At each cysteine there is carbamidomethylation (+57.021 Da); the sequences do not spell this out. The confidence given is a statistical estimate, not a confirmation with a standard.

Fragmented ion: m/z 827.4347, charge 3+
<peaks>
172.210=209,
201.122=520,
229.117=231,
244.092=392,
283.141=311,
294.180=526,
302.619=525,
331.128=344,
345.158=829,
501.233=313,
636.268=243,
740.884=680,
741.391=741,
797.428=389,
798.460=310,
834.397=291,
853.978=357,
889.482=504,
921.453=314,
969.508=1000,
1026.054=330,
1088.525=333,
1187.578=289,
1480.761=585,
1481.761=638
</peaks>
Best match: VSNELCALLPGEDRFTVSVVFK
Conf.: fairly confident
Other candidates: none close
Modified residues: only the fixed ones; Share of listed intensity explained: 70%; Bonds covered: 7 of 21; From protein: RNB domain-containing protein (ASPBRDRAFT_53918, A0A1L9UQA1); Taxon: Aspergillus brasiliensis; Order taken from the database: V1-E4, P10-V20, F21-K22
Peak annotations: 294.180 (y(2)) | 1480.761 (y(13)) | 740.884 (y(13) 2+) | 797.428 (y(14) 2+) | 853.978 (y(15) 2+) | 889.482 (y(16) 2+) | 969.508 (y(17) 2+) | 1026.054 (y(18) 2+) | 283.141 (b(3)-H2O) | 201.122 (int(TV)) | 244.092 (int(NE)) | 345.158 (int(LCA)) | 741.391 (y(13) 2+ M+1) | 1481.761 (y(13) M+1)

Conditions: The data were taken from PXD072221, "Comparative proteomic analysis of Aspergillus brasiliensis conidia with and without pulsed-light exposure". Species of origin: Aspergillus brasiliensis CBS 101740. Experimental condition: strain: CBS 101740; material: conidia; treatment: untreated control; dose: 0 J/cm2. Protein cleavage by trypsin. These spectra were measured on Q Exactive HF.